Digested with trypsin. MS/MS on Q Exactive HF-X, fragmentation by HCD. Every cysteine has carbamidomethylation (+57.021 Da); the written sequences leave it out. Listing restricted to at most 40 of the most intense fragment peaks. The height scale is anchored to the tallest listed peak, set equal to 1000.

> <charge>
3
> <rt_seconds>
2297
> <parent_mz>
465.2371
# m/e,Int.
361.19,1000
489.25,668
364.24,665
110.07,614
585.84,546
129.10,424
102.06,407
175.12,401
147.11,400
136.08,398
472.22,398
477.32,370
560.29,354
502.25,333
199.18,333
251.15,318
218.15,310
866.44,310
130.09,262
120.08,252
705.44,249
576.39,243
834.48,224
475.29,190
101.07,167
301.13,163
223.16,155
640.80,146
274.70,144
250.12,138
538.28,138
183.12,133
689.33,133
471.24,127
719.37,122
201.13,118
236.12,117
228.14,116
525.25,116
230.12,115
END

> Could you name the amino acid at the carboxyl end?
Lysine (K)

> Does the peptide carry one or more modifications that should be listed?
None.

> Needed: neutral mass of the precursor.
Mass (neutral) 1392.689 Da, computed as (m/z − 1.00728) × 3.

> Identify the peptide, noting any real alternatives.
LNYHFEDSAVAK
ID confidence: 99%

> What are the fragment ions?
* 102.06 = immonium E
* 110.07 = immonium H
* 120.08 = immonium F
* 129.10 = y1-H2O
* 130.09 = y1-NH3
* 136.08 = immonium Y
* 147.11 = y1
* 201.13 = y2-NH3
* 218.15 = y2
* 228.14 = b2
* 475.29 = y5
* 502.25 = y9²⁺
* 640.80 = y11²⁺
* 719.37 = y7
* 866.44 = y8